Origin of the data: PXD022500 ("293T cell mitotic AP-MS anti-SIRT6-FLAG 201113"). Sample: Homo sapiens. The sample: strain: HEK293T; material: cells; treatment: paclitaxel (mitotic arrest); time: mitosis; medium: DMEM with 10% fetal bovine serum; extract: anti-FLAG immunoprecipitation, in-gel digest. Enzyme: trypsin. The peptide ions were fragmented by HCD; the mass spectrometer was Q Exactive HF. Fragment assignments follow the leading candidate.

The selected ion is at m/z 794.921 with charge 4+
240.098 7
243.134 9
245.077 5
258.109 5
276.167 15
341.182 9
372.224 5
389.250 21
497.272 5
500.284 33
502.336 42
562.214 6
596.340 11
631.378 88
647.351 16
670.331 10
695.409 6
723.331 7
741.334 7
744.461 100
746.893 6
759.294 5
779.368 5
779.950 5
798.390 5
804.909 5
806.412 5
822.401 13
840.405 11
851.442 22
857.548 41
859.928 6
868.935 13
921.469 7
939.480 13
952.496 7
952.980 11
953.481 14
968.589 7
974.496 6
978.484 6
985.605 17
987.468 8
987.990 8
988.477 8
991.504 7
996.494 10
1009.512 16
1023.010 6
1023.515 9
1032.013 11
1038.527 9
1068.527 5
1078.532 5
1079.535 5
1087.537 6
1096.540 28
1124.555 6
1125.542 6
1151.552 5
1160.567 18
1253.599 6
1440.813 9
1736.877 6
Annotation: 276.167 y2, 389.250 y3, 502.336 y4, 631.378 y5, 744.461 y6, 857.548 y7, 985.605 y8, 1440.813 y13, 647.351 y17^3, 245.077 b2, 741.334 b7, 840.405 b8, 939.480 b9, 1124.555 b11, 804.909 b15^2, 1736.877 b16, 868.935 b16^2, 952.980 b18^2, 996.494 b19^2, 1032.013 b20^2, 1096.540 b21^2, 1160.567 b22^2, 372.224 y3-NH3, 968.589 y8-NH3, 723.331 b7-H2O, 822.401 b8-H2O, 921.469 b9-H2O, 859.928 b16-H2O^2, 987.990 b19-NH3^2, 1023.010 b20-H2O^2, 1087.537 b21-H2O^2, 1151.552 b22-H2O^2, 240.098 internal EQ-H2O, 243.134 internal LE, 258.109 internal EQ, 341.182 internal PDK, 497.272 internal PDKGV, 596.340 internal PDKGVV, 953.481 b18^2 iso1, 1023.515 b20-H2O^2 iso1
Match: EDPDKGVVVQGLSFHQPASAEQLLEILTR [99%]
PTMs: none
Molecular formula: C140H226N38O46
Calculated mass: 3175.6513 Da
From protein: Kinesin-like protein KIF18B (KIF18B, Q86Y91)
Protein positions: 177-205
Neutral mass: 3175.655 Da
Residues the ladder does not order: E1-D2, P3-V7, Q10-G11, S13-H15, P17-A18, T28-R29